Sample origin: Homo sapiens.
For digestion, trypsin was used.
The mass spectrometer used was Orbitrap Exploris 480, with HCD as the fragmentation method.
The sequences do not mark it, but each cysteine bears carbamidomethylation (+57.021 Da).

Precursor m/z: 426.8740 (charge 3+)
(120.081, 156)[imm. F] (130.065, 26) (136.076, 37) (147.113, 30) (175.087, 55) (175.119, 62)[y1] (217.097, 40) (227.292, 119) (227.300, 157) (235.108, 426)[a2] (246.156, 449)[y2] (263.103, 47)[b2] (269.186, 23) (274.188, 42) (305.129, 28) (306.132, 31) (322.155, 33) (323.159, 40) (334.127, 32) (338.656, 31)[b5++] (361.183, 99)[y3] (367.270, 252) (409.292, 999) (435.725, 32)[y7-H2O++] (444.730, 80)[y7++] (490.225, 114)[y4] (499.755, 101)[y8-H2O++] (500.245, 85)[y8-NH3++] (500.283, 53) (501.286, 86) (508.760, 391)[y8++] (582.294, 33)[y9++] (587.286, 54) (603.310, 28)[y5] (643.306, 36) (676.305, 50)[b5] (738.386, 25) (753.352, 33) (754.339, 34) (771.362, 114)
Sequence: DFQRELEDAR
Confidence: 0.99
Bonds covered: 8 of 9; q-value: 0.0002; Protein: Myosin-11 (MYH11, P35749); Residues: 1656-1665; Neutral mass: 1277.600 Da; Residues whose order the peaks leave open: R4-E5